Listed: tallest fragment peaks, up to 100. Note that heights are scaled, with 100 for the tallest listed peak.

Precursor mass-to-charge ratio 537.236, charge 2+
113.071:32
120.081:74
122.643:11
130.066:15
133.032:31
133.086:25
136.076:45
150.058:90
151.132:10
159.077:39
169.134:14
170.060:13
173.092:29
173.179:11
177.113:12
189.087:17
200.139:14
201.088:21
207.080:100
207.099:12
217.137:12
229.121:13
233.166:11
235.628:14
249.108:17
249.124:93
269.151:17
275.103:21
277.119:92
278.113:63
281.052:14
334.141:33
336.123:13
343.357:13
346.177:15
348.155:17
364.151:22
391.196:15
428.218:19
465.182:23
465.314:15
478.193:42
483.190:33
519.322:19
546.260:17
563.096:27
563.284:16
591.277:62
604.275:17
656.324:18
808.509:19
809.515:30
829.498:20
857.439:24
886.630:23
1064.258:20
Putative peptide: AEYNIFEGM
Chance of being right: 99%
Modifications: none | Calculated monoisotopic mass: 1072.4535 Da | Matched intensity: 40% | Backbone bonds with an ion: 7 of 8 | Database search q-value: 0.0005 | Protein: Dihydropyrimidinase-related protein 3 (DPYSL3, Q14195) | Position in protein: 429-437 | Taxon: Homo sapiens | Order not fixed by the main ion series: A1-E2
Matched peaks: 150.058 -> y1 +M, 207.080 -> y2 +G, 336.123 -> y3 +E, 483.190 -> y4 +F, 201.088 -> b2 +AE, 364.151 -> b3 +Y, 478.193 -> b4 +N, 591.277 -> b5 +I, 465.182 -> y4-H2O, 173.092 -> a2, 563.284 -> a5, 334.141 -> internal FEG, 391.196 -> internal YNI, 120.081 -> imm. F, 136.076 -> imm. Y

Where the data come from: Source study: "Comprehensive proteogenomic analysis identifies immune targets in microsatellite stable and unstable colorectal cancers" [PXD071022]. Biological source: Homo sapiens. Experimental condition: material: primary tumor tissue (large intestine); clinical group: mucinous adenocarcinoma; extract: HLA class I peptides (W6/32 immunoprecipitation). Digestion enzyme: none used. Acquired on Orbitrap Ascend.